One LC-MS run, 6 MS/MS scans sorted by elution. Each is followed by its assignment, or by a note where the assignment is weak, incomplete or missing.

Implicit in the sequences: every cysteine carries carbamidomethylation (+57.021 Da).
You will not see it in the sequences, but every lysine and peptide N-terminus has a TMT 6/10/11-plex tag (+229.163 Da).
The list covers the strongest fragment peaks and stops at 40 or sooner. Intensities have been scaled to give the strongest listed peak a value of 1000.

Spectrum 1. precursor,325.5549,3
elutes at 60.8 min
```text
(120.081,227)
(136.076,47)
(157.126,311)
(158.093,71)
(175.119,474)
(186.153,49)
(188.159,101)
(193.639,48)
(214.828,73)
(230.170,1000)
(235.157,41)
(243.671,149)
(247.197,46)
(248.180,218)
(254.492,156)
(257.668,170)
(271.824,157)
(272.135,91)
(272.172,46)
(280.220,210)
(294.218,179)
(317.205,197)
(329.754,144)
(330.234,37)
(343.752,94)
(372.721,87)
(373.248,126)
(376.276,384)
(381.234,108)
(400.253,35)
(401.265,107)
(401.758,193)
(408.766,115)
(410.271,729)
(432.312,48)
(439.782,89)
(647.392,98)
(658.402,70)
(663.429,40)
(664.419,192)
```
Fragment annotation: -
Candidate: none found

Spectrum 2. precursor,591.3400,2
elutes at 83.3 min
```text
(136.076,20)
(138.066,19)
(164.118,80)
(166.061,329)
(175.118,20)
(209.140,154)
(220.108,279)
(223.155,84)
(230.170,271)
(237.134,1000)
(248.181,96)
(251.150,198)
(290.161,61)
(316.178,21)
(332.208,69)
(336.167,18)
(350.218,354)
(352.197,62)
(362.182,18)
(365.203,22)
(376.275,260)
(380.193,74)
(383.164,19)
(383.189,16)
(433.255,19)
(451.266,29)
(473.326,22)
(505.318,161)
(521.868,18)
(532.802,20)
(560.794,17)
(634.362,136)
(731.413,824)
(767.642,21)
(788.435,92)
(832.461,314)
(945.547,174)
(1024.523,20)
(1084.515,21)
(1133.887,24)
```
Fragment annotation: -
Candidate: unassigned

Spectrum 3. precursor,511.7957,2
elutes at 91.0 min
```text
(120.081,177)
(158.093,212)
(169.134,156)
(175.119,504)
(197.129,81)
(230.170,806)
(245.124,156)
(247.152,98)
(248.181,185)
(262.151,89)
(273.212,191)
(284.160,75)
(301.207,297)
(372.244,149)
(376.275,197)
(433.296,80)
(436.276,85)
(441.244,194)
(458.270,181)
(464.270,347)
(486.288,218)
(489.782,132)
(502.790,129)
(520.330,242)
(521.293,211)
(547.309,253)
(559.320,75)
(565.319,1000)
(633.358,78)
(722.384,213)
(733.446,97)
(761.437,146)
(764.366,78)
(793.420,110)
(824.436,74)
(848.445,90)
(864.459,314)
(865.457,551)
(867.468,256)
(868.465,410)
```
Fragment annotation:
y1-NH3+	158.09
internal-PV-CO	169.13
y1+	175.12
internal-PV	197.13
intact tag	230.17
y2-NH3+	245.12
y2+	262.15
a1+	273.21
internal-PVS	284.16
b1+	301.21
a2+	436.28
y4-NH3+	441.24
y4+	458.27
b2+	464.27
parent-H2O++	502.79
b3-H2O+	547.31
y5+	559.32
b3+	565.32
y6+	722.38
a5+	733.45
b5+	761.44
Candidate: AYTPVSR
Est. probability: 0.75
Alternative assignments: none found

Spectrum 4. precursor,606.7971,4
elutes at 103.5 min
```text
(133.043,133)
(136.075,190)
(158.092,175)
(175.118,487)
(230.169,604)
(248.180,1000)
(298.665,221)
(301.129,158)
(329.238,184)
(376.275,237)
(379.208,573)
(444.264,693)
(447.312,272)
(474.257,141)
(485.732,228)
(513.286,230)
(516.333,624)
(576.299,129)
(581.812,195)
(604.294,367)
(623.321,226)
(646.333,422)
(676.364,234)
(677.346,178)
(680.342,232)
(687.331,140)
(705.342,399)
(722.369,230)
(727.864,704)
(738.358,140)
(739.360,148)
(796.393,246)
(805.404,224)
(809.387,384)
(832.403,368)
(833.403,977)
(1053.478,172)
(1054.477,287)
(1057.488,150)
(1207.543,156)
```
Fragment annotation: -
Candidate: none found

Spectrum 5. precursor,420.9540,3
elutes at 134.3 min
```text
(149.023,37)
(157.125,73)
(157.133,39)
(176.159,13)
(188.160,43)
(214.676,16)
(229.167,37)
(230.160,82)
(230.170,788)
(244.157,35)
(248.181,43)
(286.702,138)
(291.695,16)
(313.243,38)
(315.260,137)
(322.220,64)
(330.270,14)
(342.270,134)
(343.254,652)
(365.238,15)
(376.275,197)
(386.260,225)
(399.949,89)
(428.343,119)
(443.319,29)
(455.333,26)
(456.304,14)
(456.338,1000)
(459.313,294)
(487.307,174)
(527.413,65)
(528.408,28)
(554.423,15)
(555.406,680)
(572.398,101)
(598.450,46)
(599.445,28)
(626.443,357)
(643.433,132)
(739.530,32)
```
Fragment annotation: -
Candidate: unknown

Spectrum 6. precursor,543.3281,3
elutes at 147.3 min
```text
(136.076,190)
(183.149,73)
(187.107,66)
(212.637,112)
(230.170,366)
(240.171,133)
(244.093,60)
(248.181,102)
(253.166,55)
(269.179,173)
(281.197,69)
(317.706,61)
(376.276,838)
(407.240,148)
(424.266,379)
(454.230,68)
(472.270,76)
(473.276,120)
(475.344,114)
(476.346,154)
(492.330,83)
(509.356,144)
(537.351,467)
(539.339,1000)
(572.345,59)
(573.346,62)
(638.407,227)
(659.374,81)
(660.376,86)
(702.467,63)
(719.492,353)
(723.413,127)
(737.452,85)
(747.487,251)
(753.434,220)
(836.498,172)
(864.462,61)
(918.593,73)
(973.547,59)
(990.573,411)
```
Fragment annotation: -
Candidate: no confident match

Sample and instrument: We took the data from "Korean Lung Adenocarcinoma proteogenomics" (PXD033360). The analysed material came from Homo sapiens. The sample: material: lung tissue; clinical group: never-smoker lung adenocarcinoma without EGFR or ALK alteration; extract: tryptic peptides, high-pH reversed-phase fraction, global proteome; fraction: 16. Cleaved with trypsin. Fragmentation: HCD; instrument: Q Exactive.